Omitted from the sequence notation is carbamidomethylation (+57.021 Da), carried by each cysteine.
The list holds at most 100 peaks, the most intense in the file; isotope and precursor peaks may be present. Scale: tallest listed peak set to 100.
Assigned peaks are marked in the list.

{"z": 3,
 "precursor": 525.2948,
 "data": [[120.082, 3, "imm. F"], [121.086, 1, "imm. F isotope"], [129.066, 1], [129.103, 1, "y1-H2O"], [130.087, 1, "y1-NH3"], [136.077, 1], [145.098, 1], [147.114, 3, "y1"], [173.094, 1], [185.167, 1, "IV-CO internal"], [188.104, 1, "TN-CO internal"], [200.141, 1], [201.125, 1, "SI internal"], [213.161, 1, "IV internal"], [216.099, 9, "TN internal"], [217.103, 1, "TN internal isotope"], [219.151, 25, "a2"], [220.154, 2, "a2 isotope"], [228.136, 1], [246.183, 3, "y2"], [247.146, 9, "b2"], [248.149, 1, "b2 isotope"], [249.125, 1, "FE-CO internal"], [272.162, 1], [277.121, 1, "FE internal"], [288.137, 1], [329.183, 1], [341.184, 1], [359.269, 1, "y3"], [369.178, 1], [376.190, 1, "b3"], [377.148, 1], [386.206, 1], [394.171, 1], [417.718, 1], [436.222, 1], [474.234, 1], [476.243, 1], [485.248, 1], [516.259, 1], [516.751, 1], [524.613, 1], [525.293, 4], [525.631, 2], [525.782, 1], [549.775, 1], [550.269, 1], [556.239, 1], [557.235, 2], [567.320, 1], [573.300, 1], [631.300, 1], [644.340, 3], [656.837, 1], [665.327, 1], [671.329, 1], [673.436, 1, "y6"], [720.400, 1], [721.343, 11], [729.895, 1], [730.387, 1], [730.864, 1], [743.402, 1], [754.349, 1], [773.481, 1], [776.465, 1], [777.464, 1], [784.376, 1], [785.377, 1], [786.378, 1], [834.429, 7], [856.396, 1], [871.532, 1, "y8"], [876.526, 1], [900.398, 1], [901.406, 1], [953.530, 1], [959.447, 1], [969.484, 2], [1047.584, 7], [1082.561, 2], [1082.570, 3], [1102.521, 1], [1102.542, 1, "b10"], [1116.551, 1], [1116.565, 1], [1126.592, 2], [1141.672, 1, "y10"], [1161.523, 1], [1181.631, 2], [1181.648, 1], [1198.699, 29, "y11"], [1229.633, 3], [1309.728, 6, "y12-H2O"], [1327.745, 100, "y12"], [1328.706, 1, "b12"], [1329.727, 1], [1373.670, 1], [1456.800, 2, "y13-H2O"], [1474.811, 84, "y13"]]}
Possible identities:
1) VFEGNRPTNSIIVK (secure)
Molecular formula: C70H116N20O21
Calculated monoisotopic mass: 1572.8624 Da
Matched intensity: 77%
Backbone bonds with an ion: 10 of 13
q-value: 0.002
From protein: Glucose-6-phosphate isomerase (A0A0B6VPU5)
Residues: 503-516
Precursor neutral mass: 1572.863 Da

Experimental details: The sample was prepared from Diplonema papillatum. Recorded for this sample: strain: ATCC 50162; material: cells; medium: ocean salt medium with 1% horse serum and 0.04% yeast extract; time: late exponential phase. The digest was prepared with trypsin. Instrument of acquisition: LTQ Orbitrap Elite. Where isotope peaks gave a fragment's charge, it was converted to its singly charged m/z.